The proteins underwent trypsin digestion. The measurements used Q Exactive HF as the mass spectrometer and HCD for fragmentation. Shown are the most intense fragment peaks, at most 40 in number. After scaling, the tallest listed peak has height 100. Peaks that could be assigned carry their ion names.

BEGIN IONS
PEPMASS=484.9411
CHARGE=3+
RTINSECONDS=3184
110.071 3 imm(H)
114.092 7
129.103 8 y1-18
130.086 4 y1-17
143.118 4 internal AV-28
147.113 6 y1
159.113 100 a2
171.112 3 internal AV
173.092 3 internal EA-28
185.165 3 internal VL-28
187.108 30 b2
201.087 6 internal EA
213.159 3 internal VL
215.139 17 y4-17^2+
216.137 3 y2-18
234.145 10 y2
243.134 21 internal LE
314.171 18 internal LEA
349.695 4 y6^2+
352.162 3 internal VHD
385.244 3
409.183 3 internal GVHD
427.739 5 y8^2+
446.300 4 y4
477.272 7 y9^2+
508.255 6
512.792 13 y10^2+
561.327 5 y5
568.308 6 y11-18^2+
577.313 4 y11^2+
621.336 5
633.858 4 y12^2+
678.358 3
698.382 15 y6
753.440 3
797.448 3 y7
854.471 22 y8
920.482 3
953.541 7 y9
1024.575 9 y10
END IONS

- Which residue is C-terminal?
  K, that is, lysine.

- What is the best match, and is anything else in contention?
  SVLEAVGVHDVLSK
Estimated probability: 0.99